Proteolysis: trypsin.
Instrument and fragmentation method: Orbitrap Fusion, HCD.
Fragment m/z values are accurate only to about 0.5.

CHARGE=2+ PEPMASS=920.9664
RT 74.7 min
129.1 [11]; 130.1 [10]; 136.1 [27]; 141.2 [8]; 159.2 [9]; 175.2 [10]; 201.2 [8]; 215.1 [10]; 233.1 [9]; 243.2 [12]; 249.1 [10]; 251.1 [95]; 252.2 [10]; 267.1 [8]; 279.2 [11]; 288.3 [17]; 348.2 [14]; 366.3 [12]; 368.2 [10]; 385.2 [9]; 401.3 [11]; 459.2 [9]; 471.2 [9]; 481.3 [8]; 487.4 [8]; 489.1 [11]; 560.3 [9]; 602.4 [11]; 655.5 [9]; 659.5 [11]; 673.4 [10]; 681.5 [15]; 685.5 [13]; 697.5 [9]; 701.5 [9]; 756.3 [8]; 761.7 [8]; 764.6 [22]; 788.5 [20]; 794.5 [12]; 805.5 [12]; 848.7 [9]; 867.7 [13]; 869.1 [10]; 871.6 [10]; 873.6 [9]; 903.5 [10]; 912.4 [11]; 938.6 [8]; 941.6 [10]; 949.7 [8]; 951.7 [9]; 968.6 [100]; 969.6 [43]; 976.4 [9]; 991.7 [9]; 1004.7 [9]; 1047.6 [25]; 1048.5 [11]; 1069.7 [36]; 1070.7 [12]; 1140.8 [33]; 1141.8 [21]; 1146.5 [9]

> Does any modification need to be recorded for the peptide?
Nope.

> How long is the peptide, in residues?
A total of 17 residues.

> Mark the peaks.
175.2	y(1)
288.3	y(2)
401.3	y(3)
685.5	y(6)
871.6	y(8)
968.6	y(9)
1069.7	y(10)
1140.8	y(11)
243.2	b(2)
487.4	b(4)
602.4	b(5)
701.5	b(6)
873.6	b(8)
215.1	a(2)
459.2	a(4)
673.4	a(6)
969.6	y(9) M+1
1070.7	y(10) M+1
1141.8	y(11) M+1

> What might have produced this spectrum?
- LEEDDVATPGEGQVLLR, probability 99%